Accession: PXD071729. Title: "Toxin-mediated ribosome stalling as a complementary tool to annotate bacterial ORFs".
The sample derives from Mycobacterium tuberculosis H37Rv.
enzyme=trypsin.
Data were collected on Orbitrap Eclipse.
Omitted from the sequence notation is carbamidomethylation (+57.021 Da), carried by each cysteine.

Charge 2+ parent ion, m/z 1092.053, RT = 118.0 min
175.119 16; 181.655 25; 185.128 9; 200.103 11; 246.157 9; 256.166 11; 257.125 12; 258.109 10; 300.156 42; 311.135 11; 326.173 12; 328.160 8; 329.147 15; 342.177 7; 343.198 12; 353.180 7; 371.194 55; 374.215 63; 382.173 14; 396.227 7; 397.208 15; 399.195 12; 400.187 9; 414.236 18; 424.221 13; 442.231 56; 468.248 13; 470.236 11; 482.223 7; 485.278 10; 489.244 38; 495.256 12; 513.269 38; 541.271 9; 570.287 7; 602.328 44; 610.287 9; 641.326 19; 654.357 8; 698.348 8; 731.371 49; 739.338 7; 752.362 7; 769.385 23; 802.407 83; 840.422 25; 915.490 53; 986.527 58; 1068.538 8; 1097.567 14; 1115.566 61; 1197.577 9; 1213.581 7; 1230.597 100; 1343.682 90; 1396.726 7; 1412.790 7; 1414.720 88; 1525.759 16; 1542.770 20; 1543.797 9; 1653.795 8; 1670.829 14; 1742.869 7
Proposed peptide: ADLAAAQQALDEALAEIDQAR (secure)
Modifications: none
Chemical formula: C91H151N27O35
Matched intensity: 83%
Bond coverage: 18 of 20
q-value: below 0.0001
Protein: Uncharacterized protein Rv2229c (Rv2229c, P9WLH3)
Location: 143-163
Species: Mycobacterium tuberculosis
Observed mass: 2182.091 Da
Order not fixed by the main ion series: A1-L3
Fragment annotation: {"y1": 175.119, "LA internal": 185.128, "AQ internal": 200.103, "y2": 246.157, "LAA internal": 256.166, "QQ internal": 257.125, "b3": 300.156, "AQQ internal": 328.160, "AAAQ internal": 342.177, "a4": 343.198, "b4-H2O": 353.180, "b4": 371.194, "y3": 374.215, "a5": 414.236, "b5-H2O": 424.221, "b5": 442.231, "y4": 489.244, "b6-H2O": 495.256, "b6": 513.269, "y5": 602.328, "b7": 641.326, "y6": 731.371, "b8-NH3": 752.362, "b8": 769.385, "y7": 802.407, "b9": 840.422, "y8": 915.490, "y9": 986.527, "b11": 1068.538, "y10-H2O": 1097.567, "y10": 1115.566, "b12": 1197.577, "y11-NH3": 1213.581, "y11": 1230.597, "y12": 1343.682, "y13": 1414.720, "y14-NH3": 1525.759, "y14": 1542.770, "y15": 1670.829}